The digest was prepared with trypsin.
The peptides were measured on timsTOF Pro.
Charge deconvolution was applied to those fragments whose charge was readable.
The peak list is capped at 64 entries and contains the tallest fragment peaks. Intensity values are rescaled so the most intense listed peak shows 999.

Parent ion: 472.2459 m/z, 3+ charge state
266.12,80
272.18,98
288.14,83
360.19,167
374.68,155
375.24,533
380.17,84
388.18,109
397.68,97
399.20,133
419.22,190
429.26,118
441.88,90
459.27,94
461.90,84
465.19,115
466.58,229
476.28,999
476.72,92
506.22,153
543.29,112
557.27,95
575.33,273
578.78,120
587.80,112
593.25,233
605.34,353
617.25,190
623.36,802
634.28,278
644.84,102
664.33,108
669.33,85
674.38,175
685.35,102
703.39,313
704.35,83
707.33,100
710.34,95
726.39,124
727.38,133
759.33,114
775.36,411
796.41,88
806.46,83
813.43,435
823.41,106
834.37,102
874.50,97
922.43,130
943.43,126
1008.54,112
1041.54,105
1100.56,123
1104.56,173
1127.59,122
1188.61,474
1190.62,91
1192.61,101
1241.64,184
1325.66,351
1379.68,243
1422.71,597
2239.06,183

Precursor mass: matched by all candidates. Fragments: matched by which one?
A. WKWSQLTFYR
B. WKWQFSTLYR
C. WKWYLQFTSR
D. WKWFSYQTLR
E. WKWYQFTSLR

Choose E, WKWYQFTSLR. b and y ions with a match: 1 for A, 1 for B, 2 for C, 1 for D and 5 for E.

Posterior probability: 99%
Annotated peaks: {"375.24": "y3", "476.28": "y4", "623.36": "y5", "1100.56": "y8", "664.33": "b4", "605.34": "y5-18", "775.36": "b5-17", "388.18": "b5-17^2", "922.43": "b6-17", "466.58": "parent-17^3"}